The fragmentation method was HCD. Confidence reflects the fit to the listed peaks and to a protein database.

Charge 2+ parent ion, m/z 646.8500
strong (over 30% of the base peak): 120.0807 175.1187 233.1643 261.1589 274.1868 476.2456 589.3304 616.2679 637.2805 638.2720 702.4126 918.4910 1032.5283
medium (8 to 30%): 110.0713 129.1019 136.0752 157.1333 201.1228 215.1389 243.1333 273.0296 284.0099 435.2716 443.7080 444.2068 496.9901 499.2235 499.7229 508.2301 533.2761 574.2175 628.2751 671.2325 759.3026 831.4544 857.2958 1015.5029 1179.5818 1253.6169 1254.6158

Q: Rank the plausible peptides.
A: {"LFNSELLSDVR": "strong"}

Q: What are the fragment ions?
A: 120.0807 is Imm-F, 175.1187 is y1, 201.1228 is internal LS, 215.1389 is internal EL-CO, 233.1643 is a2, 243.1333 is internal EL, 261.1589 is b2, 274.1868 is y2, 444.2068 is internal NSEL, 476.2456 is y4, 589.3304 is y5, 702.4126 is y6, 831.4544 is y7, 918.4910 is y8, 1015.5029 is y9-NH3, 1032.5283 is y9

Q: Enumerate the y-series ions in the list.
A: y1, y2, y4, y5, y6, y7, y8 and y9.